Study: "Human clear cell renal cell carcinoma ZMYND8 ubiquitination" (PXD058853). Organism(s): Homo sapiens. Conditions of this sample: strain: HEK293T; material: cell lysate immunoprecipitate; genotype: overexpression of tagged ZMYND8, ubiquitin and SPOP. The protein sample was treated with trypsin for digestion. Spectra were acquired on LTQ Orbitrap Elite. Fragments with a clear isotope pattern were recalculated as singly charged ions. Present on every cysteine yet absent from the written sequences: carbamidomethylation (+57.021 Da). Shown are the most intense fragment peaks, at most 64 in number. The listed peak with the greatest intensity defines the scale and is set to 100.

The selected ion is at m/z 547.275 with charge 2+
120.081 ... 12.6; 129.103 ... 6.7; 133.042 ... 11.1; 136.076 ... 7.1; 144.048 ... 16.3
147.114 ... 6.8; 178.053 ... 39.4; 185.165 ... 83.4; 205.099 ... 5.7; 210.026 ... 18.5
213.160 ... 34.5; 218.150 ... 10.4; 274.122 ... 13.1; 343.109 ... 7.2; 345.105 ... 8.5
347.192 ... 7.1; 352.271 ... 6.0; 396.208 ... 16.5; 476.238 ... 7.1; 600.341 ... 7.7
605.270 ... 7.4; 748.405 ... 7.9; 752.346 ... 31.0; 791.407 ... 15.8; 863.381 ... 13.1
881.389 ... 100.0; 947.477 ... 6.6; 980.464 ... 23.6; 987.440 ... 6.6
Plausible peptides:
  IVEFEEEAK (confidence 0.99)
Modifications: none
Chemical formula: C49H76N10O18
Theoretical neutral mass: 1092.5339 Da
Intensity explained: 64%
Bond coverage: 8 of 8
Organism: Homo sapiens
Peak identities: 147.11 [y1] | 218.15 [y2] | 347.19 [y3] | 476.24 [y4] | 605.27 [y5] | 752.35 [y6] | 881.39 [y7] | 980.46 [y8] | 213.16 [b2] | 129.10 [y1-H2O] | 863.38 [y7-H2O] | 185.17 [a2] | 120.08 [F immonium]